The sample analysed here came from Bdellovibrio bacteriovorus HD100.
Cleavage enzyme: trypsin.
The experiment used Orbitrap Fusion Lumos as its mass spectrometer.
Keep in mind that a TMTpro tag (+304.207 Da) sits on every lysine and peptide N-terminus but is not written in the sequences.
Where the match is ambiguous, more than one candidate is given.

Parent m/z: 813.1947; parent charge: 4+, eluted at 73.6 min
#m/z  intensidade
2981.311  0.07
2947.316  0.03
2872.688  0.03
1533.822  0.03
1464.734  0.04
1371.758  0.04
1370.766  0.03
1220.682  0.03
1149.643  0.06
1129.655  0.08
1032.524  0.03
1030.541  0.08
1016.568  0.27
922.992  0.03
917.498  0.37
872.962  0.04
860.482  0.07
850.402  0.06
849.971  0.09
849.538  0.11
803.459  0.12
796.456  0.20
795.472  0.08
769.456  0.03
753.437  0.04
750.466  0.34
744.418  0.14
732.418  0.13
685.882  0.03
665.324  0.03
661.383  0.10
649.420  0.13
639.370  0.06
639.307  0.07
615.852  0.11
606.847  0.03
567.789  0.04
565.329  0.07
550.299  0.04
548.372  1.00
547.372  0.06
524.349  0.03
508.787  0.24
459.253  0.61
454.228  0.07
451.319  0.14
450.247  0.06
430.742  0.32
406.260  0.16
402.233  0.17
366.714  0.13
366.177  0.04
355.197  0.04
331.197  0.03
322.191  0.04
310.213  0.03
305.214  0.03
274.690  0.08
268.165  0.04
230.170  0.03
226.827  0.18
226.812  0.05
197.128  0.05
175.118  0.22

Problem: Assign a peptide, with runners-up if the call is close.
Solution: TPTGAAGGVLTGTYPNPGLADNAVTTPK (almost certain)

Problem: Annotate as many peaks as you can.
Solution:
* 268.165 = PGL internal
* 274.690 = y2(2+)
* 305.214 = cleaved tag
* 366.177 = PNPG internal
* 406.260 = b1
* 451.319 = y1
* 454.228 = PGLAD internal
* 548.372 = y2
* 550.299 = PNPGLA internal
* 649.420 = y3
* 661.383 = b4
* 732.418 = b5
* 744.418 = y12(2+)
* 750.466 = y4
* 803.459 = b6
* 849.538 = y5
* 849.971 = y14(2+)
* 860.482 = b7
* 917.498 = b8
* 922.992 = y15-NH3(2+)
* 1016.568 = b9
* 1129.655 = b10
* 1149.643 = y8
* 1220.682 = y9
* 1370.766 = b13-H2O
* 1371.758 = b13-H2O isotope
* 1533.822 = b14-H2O

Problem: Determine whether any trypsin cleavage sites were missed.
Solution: It has none.

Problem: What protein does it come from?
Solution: Cell wall surface anchor family protein (Bd2582, Q6MK32), residues 254 to 281.

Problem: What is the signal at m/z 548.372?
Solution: m/z 548.372, ion y2, the last 2 residues (PK), charge 1+.

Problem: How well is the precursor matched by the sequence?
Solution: The calculated m/z comes out at 813.1957, for an error of -1.3 ppm.